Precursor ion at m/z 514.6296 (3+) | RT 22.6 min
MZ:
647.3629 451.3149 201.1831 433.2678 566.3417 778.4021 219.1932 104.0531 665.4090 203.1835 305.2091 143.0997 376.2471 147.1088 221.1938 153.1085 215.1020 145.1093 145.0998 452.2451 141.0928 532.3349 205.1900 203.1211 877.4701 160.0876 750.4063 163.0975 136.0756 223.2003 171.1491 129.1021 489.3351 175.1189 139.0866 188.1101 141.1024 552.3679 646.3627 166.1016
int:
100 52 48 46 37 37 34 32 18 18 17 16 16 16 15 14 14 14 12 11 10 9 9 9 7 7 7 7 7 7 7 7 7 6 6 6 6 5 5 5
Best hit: [iTRAQ8plex]-QVDMVVDK[iTRAQ8plex], 0.99
Chemical formula: C53[13C]14H116N16[15N]2O20S | Calculated monoisotopic mass: 1540.8744 Da | Precursor error: -4.8 ppm | Intensity explained: 53% | Cleavages seen: 7 of 7 | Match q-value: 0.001
Marked peaks: b(3) (647.3629), y(1) (451.3149), b(1) (433.2678), y(2) (566.3417), b(4) (778.4021), imm(M) (104.0531), y(3) (665.4090), whole tag (305.2091), internal VD (215.1020), b(2) (532.3349), b(5) (877.4701), a(4) (750.4063)

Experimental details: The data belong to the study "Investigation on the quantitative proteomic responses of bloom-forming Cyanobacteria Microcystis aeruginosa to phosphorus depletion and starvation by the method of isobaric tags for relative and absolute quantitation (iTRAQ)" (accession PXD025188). The sample under study is from Microcystis aeruginosa. Sample conditions: strain: FACHB-905; material: cells; medium: BG-11 with varied phosphorus; time: 7 days; mixed conditions: phosphorus 5.4 mg/L (2 replicates), 0.054 mg/L (3 replicates), 0 mg/L (3 replicates); fraction: SCX fraction 6. Digested with trypsin. Setup: Q Exactive HF, HCD.